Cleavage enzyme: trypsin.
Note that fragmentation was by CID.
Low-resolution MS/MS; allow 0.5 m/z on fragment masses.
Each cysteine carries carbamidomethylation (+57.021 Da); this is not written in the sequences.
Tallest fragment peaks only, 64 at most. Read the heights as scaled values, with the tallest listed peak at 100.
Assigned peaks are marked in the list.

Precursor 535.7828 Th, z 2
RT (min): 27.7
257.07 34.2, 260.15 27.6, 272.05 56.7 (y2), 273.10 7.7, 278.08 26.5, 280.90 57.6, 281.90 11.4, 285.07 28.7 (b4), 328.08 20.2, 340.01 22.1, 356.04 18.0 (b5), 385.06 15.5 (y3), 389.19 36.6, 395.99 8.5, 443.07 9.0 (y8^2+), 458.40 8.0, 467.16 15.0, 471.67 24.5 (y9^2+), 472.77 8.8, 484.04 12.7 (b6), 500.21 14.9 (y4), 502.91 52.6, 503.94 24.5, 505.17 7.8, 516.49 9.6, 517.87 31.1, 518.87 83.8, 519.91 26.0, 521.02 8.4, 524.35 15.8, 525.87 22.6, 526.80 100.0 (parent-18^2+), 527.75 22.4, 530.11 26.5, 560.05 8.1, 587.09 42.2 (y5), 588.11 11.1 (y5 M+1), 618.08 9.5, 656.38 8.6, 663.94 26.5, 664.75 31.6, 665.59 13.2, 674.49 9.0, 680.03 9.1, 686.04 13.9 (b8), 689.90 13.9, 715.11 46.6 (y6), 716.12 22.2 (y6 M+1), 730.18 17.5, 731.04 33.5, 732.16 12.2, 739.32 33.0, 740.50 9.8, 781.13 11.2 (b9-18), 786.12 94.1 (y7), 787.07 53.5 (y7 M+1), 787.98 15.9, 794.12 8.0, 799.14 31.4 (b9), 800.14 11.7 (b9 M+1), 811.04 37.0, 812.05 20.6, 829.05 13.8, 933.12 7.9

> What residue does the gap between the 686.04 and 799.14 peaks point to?
Peak-to-peak difference 113.10; matches leucine or isoleucine (L/I), residue mass 113.08.

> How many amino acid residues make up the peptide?
11 amino acid residues.

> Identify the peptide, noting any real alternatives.
GAGVAQSDLPR (confidence 99%)

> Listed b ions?
b4, b5, b6, b8 and b9.

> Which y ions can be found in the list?
y2, y3, y4, y5, y6, y7, y8 and y9.

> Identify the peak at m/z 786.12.
That peak, m/z 786.12, is y7: the last 7 residues (AQSDLPR), charge 1+.

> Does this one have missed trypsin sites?
The peptide contains none.